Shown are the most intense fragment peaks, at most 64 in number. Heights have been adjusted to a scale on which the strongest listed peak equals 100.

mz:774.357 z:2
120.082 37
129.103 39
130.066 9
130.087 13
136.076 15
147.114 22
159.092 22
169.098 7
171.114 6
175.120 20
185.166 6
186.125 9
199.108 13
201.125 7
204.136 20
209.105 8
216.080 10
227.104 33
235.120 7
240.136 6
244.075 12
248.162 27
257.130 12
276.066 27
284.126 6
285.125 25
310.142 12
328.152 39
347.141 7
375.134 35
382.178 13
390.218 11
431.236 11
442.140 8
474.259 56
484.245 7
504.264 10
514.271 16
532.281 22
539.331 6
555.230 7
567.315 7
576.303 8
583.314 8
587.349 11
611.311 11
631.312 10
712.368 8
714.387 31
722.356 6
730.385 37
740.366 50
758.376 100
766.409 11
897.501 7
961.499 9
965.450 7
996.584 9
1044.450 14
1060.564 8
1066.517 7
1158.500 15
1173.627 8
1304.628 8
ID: unassigned
Neutral mass: 1546.699 Da

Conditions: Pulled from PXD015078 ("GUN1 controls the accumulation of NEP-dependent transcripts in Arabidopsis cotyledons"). Sampled organism(s): Arabidopsis thaliana. Conditions of this sample: strain: Col-0; genotype: wild type; material: seedlings (cotyledons); treatment: lincomycin; time: 6 days after sowing; extract: soluble protein fraction. The peptides come from proteins digested with trypsin. Mass spectrometer: Q Exactive.